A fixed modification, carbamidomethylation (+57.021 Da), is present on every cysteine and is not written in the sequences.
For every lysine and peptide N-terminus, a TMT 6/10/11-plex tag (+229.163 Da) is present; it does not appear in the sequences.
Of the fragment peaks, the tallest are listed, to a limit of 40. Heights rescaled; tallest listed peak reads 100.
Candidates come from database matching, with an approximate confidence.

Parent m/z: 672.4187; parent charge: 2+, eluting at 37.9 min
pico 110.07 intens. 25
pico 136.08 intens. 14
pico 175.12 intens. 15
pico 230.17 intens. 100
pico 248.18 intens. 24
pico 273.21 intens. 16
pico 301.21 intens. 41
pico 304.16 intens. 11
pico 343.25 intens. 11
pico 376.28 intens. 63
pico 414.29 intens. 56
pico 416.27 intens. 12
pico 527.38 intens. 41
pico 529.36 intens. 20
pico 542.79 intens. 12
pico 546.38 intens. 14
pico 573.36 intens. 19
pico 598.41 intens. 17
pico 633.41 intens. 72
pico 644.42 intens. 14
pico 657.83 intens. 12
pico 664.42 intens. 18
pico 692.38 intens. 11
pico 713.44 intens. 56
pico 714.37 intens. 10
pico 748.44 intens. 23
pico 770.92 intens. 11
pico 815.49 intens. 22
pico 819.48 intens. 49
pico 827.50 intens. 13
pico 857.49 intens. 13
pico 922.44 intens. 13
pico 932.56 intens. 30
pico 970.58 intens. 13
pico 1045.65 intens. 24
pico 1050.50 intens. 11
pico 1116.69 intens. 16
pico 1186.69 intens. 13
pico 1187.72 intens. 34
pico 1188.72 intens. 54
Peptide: SVLPNIDK
Certainty: 60%
Lower-ranked matches: n/a
Neutral mass: 1342.823 Da
Fragment assignments:
pico 110.07 intens. 25 [unassigned]
pico 136.08 intens. 14 [unassigned]
pico 175.12 intens. 15 [unassigned]
pico 230.17 intens. 100 [intact tag]
pico 248.18 intens. 24 [unassigned]
pico 273.21 intens. 16 [unassigned]
pico 301.21 intens. 41 [unassigned]
pico 304.16 intens. 11 [unassigned]
pico 343.25 intens. 11 [unassigned]
pico 376.28 intens. 63 [y1]
pico 414.29 intens. 56 [unassigned]
pico 416.27 intens. 12 [b2]
pico 527.38 intens. 41 [unassigned]
pico 529.36 intens. 20 [b3]
pico 542.79 intens. 12 [unassigned]
pico 546.38 intens. 14 [unassigned]
pico 573.36 intens. 19 [unassigned]
pico 598.41 intens. 17 [unassigned]
pico 633.41 intens. 72 [unassigned]
pico 644.42 intens. 14 [unassigned]
pico 657.83 intens. 12 [unassigned]
pico 664.42 intens. 18 [unassigned]
pico 692.38 intens. 11 [unassigned]
pico 713.44 intens. 56 [unassigned]
pico 714.37 intens. 10 [unassigned]
pico 748.44 intens. 23 [unassigned]
pico 770.92 intens. 11 [unassigned]
pico 815.49 intens. 22 [y5]
pico 819.48 intens. 49 [unassigned]
pico 827.50 intens. 13 [unassigned]
pico 857.49 intens. 13 [unassigned]
pico 922.44 intens. 13 [unassigned]
pico 932.56 intens. 30 [unassigned]
pico 970.58 intens. 13 [unassigned]
pico 1045.65 intens. 24 [unassigned]
pico 1050.50 intens. 11 [unassigned]
pico 1116.69 intens. 16 [unassigned]
pico 1186.69 intens. 13 [unassigned]
pico 1187.72 intens. 34 [unassigned]
pico 1188.72 intens. 54 [unassigned]

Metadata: Taxon: Rattus norvegicus. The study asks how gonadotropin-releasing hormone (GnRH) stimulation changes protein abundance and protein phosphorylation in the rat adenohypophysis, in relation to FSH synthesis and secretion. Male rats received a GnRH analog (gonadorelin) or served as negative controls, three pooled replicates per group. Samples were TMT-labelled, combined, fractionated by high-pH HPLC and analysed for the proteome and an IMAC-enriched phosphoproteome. Sample conditions: material: adenohypophysis; multiplexed conditions: negative control and GnRH (gonadorelin) treated. Proteolysis: trypsin. Tandem mass spectra were obtained on Q Exactive HF by means of HCD fragmentation.